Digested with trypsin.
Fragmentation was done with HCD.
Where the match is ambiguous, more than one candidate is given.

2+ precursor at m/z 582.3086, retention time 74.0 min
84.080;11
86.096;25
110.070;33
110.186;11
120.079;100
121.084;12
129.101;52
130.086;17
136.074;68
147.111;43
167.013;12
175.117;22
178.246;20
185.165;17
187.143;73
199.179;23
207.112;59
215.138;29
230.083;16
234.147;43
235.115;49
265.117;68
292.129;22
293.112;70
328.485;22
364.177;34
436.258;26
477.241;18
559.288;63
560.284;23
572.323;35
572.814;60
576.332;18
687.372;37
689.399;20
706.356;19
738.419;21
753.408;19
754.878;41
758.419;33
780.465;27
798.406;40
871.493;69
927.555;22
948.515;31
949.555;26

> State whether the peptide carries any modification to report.
The answer is no.

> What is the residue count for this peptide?
9 residues in total.

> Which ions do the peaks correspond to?
| m/z | ion |
|---|---|
| 147.111 | y1+ |
| 559.288 | y4+ |
| 687.372 | y5+ |
| 758.419 | y6+ |
| 871.493 | y7+ |
| 436.258 | y7++ |
| 293.112 | b2+ |
| 477.241 | b4+ |
| 129.101 | y1-H2O+ |
| 130.086 | y1-NH3+ |
| 265.117 | a2+ |
| 84.080 | imm(K-NH3) |
| 86.096 | imm(L/I) |
| 136.074 | imm(Y) |

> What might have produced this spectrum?
YELAKPWEK - very high, 99%

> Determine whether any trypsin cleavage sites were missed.
Missed cleavages: none.

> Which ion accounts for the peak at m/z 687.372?
The peak at m/z 687.372 comes from y5+, that is, the last 5 residues (KPWEK), charge 1+.

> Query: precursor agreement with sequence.
+0.3 ppm, based on a calculated m/z of 582.3084.